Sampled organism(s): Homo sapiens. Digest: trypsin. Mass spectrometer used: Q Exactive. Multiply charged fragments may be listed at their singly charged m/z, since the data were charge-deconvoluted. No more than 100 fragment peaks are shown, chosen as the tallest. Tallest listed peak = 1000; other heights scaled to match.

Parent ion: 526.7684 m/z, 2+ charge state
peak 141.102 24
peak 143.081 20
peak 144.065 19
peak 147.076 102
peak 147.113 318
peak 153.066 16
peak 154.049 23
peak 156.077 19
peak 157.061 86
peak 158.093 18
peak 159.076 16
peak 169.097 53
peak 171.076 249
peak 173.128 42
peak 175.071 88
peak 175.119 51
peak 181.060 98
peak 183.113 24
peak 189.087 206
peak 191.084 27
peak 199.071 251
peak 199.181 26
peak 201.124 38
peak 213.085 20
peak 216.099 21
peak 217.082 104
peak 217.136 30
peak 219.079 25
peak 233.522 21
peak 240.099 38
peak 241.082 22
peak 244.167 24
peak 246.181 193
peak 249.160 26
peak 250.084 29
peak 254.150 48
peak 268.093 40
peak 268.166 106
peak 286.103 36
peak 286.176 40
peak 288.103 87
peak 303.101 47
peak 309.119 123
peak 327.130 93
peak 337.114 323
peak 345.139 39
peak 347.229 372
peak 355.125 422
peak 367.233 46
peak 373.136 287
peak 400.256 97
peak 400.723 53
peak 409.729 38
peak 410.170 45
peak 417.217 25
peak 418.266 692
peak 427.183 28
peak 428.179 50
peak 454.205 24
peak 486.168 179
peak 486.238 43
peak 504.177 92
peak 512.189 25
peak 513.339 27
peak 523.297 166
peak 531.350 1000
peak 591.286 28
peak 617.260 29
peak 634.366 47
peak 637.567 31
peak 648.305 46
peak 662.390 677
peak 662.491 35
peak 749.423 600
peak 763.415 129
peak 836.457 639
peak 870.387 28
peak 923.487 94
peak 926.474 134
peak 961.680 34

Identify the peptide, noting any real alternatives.
1. ESSSMLATVK (0.99)

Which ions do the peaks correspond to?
[(147.076, "int SS-CO"), (147.113, "y1"), (157.061, "int SS-H2O"), (173.128, "int TV-CO"), (175.071, "int SS"), (183.113, "int TV-H2O"), (189.087, "a2"), (191.084, "int SM-CO"), (199.071, "b2-H2O"), (201.124, "int TV"), (217.082, "b2"), (219.079, "int SM"), (246.181, "y2"), (268.166, "int LAT-H2O"), (286.103, "b3-H2O"), (286.176, "int LAT"), (347.229, "y3"), (373.136, "b4-H2O"), (400.256, "y4-H2O"), (409.729, "y8-H2O++"), (417.217, "int MLAT"), (418.266, "y4"), (504.177, "b5-H2O"), (513.339, "y5-H2O"), (531.350, "y5"), (617.260, "b6-H2O"), (662.390, "y6"), (749.423, "y7"), (836.457, "y8"), (923.487, "y9")]